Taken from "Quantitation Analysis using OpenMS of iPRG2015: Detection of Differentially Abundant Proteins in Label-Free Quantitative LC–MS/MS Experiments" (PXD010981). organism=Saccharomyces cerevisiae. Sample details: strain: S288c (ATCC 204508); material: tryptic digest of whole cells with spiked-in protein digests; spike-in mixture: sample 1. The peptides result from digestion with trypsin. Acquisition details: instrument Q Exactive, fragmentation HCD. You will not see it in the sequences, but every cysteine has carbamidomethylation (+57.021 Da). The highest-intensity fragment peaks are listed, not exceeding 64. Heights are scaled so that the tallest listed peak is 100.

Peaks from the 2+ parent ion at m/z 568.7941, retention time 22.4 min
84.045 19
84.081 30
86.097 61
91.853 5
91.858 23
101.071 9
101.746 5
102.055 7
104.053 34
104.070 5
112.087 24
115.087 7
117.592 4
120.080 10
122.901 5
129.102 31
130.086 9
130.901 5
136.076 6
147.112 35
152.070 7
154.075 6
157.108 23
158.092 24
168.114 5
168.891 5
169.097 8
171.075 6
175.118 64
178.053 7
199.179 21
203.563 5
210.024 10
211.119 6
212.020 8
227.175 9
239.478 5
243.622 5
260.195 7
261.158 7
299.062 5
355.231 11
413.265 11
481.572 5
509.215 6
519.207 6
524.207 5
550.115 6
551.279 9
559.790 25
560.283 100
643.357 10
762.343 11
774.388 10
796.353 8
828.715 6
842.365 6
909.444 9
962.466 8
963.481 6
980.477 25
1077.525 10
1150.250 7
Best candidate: RALSSQMSTR
Confidence in the match: very high
Next best: n/a
Cleavages seen: 5 of 9; Protein match: Endoplasmic reticulum chaperone BiP (KAR2, P16474); Protein's organism: Saccharomyces cerevisiae; Precursor neutral mass: 1135.574 Da
Ions assigned: 175.12: y(1) | 796.35: y(7) | 909.44: y(8) | 980.48: y(9) | 774.39: b(7) | 962.47: b(9) | 157.11: y(1)-H2O | 158.09: y(1)-NH3 | 211.12: b(2)-NH3 | 559.79: precursor-H2O++ | 560.28: precursor-NH3++ | 84.05: Imm-Q-NH3 | 86.10: Imm-L/I | 101.07: Imm-Q | 104.05: Imm-M | 112.09: Imm-R-NH3